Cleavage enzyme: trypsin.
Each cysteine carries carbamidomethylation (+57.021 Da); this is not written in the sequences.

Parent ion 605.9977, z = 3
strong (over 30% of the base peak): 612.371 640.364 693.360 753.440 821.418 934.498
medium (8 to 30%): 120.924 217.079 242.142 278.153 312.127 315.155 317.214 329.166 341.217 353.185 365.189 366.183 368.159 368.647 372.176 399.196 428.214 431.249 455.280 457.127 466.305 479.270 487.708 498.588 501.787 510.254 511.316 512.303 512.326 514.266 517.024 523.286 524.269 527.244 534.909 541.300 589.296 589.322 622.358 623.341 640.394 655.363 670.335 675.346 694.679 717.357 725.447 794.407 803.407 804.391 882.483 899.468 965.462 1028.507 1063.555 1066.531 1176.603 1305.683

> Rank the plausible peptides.
VLQGLEIELQSQLSMK, probability 99%

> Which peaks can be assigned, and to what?
278.153 is y2, 341.217 is b3, 365.189 is y3, 372.176 is internal EIE, 428.214 is internal QGLE, 511.316 is b5, 589.296 is y5-NH3, 612.371 is a6, 622.358 is b6-H2O, 623.341 is b6-NH3, 640.364 is b6, 675.346 is y6-H2O, 693.360 is y6, 753.440 is b7, 803.407 is y7-H2O, 804.391 is y7-NH3, 821.418 is y7, 882.483 is b8, 934.498 is y8, 1063.555 is y9, 1305.683 is y11

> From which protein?
Keratin, type I cytoskeletal 16 (KRT16, P08779), residues 339 to 354.

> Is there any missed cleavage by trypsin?
Missed cleavages: none.

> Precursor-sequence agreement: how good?
With a calculated m/z of 606.0010, the error comes to -5.5 ppm.

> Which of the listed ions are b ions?
b3, b5, b6, b7 and b8.